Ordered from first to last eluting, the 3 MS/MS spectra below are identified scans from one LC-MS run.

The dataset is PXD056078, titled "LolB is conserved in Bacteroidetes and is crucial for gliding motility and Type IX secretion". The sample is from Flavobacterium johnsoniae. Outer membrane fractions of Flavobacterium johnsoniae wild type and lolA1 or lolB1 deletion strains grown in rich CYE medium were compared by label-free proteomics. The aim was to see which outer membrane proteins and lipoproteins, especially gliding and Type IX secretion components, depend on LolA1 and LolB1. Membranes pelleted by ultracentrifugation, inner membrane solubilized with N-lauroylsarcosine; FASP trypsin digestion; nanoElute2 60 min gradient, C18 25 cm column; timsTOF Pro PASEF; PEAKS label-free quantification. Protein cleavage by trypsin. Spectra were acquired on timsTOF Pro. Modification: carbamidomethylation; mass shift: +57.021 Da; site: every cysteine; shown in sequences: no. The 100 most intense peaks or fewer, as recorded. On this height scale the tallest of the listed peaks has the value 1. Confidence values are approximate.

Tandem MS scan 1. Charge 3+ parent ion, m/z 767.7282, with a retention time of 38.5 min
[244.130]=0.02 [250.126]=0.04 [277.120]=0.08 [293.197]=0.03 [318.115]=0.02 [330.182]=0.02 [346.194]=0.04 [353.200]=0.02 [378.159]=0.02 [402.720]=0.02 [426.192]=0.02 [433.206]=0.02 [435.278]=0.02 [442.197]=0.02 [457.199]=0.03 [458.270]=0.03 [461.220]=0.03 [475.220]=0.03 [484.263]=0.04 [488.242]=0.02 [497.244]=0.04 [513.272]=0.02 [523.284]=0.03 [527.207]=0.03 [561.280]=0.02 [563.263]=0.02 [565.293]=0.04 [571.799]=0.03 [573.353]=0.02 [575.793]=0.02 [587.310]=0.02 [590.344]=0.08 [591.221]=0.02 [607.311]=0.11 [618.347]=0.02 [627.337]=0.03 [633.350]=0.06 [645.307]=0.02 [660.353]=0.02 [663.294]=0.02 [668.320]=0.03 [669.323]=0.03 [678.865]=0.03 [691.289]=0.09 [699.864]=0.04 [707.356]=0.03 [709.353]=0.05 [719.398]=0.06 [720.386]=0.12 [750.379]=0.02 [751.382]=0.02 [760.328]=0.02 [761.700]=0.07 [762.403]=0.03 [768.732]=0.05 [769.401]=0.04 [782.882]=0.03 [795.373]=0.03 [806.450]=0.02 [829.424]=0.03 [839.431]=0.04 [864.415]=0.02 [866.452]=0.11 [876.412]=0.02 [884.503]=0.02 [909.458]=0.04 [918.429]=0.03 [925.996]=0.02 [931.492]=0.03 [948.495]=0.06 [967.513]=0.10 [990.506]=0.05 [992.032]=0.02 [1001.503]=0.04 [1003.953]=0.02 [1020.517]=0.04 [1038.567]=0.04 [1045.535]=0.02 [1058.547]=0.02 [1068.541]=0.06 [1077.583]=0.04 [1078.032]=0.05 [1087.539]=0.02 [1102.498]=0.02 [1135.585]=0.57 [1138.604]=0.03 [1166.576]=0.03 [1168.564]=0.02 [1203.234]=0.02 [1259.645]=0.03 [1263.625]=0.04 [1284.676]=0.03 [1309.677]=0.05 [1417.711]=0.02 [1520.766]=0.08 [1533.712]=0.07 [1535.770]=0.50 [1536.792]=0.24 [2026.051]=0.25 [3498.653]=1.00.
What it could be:
1. FEEEGVKVTFPATFESDKIK (confident)
Modifications: none; Elemental formula: C106H161N23O34; Matched intensity: 27%; From protein: Cytochrome C oxidase Cbb3 (Fjoh_2540, A5FGU4)
Interpreted peaks: 590.344 y5, 719.398 y6, 866.452 y7, 967.513 y8, 484.263 y8^2, 1038.567 y9, 1135.585 y10, 948.495 y17^2, 277.120 b2, 691.289 b6, 1166.576 b10, 1263.625 b11, 1078.032 b19^2, 1020.517 y9-H2O, 1068.541 y19-H2O^2, 1001.503 b9-H2O, 1417.711 b13-H2O, 709.353 b13-H2O^2, 782.882 b14-H2O^2, 378.159 a3, 663.294 a6

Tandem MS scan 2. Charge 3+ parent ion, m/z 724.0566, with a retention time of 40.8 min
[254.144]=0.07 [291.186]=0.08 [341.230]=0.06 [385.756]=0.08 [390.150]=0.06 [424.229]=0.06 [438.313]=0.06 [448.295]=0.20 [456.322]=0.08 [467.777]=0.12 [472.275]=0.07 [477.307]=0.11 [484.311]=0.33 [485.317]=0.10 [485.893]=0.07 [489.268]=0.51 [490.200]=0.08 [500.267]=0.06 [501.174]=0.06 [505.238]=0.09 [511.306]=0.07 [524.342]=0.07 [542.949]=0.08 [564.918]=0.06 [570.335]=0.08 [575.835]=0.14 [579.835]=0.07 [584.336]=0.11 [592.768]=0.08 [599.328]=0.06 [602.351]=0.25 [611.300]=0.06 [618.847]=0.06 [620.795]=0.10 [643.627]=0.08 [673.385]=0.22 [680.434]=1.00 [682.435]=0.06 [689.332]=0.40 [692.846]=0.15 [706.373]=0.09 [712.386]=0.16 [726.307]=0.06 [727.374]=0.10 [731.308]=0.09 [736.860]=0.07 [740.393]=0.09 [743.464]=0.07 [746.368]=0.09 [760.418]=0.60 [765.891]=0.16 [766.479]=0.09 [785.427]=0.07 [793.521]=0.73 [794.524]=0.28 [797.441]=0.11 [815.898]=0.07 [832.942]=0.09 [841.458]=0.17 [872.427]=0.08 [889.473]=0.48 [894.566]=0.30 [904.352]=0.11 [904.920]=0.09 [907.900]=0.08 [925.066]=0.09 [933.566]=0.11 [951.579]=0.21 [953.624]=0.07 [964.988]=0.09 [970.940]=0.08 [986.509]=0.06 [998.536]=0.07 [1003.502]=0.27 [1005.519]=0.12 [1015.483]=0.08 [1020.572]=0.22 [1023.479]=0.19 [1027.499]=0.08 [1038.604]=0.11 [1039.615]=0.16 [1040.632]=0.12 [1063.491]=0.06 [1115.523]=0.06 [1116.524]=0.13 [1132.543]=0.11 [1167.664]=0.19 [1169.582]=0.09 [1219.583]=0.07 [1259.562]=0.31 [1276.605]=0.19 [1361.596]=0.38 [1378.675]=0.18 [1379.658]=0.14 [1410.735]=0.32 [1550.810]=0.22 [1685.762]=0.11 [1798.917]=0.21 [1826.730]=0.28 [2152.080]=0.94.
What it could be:
1. KIELPVITGSENESAIDINK (confident)
Modifications: none; Elemental formula: C94H160N24O34; Matched intensity: 52%; From protein: Citrate synthase (SAMN05444388_103357, A0A1M5L6G4)
Interpreted peaks: 489.268 y4, 602.351 y5, 673.385 y6, 760.418 y7, 889.473 y8, 1003.502 y9, 1132.543 y10, 1219.583 y11, 1276.605 y12, 689.332 y13^2, 964.988 y18^2, 484.311 b4, 291.186 b5^2, 680.434 b6, 793.521 b7, 894.566 b8, 951.579 b9, 1038.604 b10, 1167.664 b11, 584.336 b11^2, 1410.735 b13, 841.458 b16^2, 872.427 y8-NH3, 1115.523 y10-NH3, 1259.562 y12-NH3, 736.860 y14-H2O^2, 933.566 b9-H2O, 467.777 b9-NH3^2, 511.306 b10-NH3^2, 740.393 b14-H2O^2, 1550.810 b15-H2O, 832.942 b16-NH3^2, 485.317 b4 isotope, 794.524 b7 isotope

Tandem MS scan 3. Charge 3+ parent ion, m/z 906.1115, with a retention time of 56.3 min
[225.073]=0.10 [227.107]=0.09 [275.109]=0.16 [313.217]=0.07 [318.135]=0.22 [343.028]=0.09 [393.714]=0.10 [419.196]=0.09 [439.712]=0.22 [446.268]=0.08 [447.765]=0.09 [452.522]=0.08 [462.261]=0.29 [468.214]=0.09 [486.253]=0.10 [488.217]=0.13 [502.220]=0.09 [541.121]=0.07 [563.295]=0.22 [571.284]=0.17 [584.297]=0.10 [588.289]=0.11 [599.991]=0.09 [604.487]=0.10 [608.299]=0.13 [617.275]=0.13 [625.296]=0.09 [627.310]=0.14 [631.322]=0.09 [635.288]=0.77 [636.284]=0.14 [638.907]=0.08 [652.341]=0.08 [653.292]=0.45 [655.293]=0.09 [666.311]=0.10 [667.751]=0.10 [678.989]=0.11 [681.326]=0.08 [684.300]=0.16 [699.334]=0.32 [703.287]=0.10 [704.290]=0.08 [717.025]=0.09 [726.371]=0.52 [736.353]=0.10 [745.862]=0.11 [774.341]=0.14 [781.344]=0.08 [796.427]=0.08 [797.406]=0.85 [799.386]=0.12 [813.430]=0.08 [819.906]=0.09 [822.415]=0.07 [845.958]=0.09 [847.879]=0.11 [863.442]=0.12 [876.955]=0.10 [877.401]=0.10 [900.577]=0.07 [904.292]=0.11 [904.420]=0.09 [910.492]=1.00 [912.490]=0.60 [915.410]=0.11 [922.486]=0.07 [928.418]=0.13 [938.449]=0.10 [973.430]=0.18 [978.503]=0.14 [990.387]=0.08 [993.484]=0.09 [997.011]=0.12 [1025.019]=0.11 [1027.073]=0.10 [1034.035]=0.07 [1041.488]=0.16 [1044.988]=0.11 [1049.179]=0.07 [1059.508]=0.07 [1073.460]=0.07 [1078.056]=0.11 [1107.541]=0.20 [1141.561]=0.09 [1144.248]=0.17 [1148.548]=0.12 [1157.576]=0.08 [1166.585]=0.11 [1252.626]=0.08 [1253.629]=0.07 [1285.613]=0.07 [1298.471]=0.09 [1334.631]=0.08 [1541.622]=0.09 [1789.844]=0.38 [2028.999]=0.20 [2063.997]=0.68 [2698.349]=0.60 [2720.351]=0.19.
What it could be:
1. AVM(ox)TSFPQLSTGDIDNIIAYTSEVK (fairly confident)
Modifications: oxidation on M3; Elemental formula: C119H190N28O42S; Matched intensity: 31%
Interpreted peaks: 462.261 y4, 563.295 y5, 726.371 y6, 797.406 y7, 910.492 y8, 1252.626 y11, 819.906 y15^2, 863.442 y16^2, 419.196 b4, 653.292 b6, 488.217 b5-H2O, 635.288 b6-H2O, 1789.844 b17-NH3, 1253.629 y11 isotope